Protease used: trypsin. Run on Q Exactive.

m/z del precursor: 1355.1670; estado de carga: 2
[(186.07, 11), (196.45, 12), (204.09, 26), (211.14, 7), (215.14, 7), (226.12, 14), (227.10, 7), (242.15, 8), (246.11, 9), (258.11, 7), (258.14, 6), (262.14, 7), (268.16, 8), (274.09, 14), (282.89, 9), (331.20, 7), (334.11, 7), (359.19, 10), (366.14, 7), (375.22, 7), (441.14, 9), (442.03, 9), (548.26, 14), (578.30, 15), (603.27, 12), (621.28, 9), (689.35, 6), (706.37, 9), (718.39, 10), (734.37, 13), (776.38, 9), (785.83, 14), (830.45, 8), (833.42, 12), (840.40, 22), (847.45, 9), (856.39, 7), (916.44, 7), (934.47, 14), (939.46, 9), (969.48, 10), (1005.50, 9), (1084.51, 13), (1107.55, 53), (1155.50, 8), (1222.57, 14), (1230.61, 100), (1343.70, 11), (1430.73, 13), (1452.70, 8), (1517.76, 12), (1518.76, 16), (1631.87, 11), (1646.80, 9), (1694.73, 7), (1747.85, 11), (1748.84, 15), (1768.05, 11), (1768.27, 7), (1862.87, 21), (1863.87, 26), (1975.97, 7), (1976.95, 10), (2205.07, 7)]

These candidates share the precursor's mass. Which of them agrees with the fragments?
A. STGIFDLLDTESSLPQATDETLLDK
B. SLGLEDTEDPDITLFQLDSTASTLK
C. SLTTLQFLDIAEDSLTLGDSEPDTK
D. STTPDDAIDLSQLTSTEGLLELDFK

A; STGIFDLLDTESSLPQATDETLLDK. Matched b and y ions: 19 for A, 2 for B, 0 for C and 1 for D.

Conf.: firm, 99%
Explained peaks:
b3 246.11
y2 262.14
a4 331.20
b4 359.19
y3 375.22
b6-H2O 603.27
b6 621.28
a7 706.37
y6 718.39
b7 734.37
y7 833.42
b8 847.45
y8 934.47
y9 1005.50
y11 1230.61
y12 1343.70
y13 1430.73
y14 1517.76
y14 13C 1518.76
y15 1646.80
y16 1747.85
y16 13C 1748.84
y17 1862.87
y17 13C 1863.87
y18 1975.97